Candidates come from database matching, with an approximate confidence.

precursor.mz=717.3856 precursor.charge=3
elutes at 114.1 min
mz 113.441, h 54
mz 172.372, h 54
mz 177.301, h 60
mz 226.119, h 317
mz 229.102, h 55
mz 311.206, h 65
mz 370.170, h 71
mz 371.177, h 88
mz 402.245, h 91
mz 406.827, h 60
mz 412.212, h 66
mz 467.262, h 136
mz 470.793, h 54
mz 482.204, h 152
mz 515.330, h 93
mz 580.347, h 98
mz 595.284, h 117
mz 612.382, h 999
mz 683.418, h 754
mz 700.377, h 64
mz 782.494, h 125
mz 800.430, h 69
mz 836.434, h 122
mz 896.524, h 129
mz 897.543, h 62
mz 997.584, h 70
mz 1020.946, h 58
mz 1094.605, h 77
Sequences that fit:
1) C[+57.0215]LPQ[-17.0265]IQLYGPTNVAPIINR	70%
Observed mass: 2149.135 Da
Annotated peaks:
612.382  y5
683.418  y6
482.204  b4
896.524  y8
782.494  y7
836.434  b7
595.284  b5
515.330  y4
402.245  y3
371.177  b3
370.170  int. GPTN
997.584  y9

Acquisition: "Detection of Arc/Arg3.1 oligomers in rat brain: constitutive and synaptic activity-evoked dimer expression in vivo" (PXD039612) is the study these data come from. Source species: Rattus norvegicus. The peptides result from digestion with trypsin. The measurements used Orbitrap Exploris 480 as the mass spectrometer and HCD for fragmentation.